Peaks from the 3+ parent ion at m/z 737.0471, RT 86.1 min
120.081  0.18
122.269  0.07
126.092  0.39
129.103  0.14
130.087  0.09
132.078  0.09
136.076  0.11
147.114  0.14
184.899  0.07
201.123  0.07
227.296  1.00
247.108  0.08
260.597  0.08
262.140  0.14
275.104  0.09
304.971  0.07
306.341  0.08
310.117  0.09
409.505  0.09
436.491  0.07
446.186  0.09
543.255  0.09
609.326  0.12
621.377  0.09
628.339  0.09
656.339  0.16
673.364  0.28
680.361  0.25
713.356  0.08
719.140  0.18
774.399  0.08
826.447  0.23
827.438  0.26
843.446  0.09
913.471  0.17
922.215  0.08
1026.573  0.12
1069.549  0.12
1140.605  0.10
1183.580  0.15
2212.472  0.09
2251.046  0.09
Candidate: EREQIK(ac)SLNNQFASFIDK (fairly high, 90%)
PTMs: acetylation on K6
Error: +0.9 ppm
Bond coverage: 11 of 17
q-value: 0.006
Protein: Keratin, type II cytoskeletal 1 (KRT1, P04264)
Residues: 180-197
Species: Homo sapiens
Order not fixed by the main ion series: E1-Q4, N10-Q11, S14-I16
Labelled peaks: 147.11 (y1); 262.14 (y2); 609.33 (y5); 680.36 (y6); 827.44 (y7); 1069.55 (y9); 1183.58 (y10); 543.26 (b4); 656.34 (b5); 826.45 (b6); 913.47 (b7); 1026.57 (b8); 1140.61 (b9); 129.10 (y1-H2O); 130.09 (y1-NH3); 120.08 (immonium F); 126.09 (immonium K(ac)-NH3)

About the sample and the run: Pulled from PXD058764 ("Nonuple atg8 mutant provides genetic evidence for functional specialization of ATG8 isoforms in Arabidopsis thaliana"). The sample comes from Arabidopsis thaliana. Recorded for this sample: strain: Col-0; material: seedlings, 7-day-old; extract: streptavidin pull-down of biotinylated proteins, on-bead trypsin digest. Digestion enzyme: trypsin. Spectra from Orbitrap Exploris 480, fragmentation method HCD.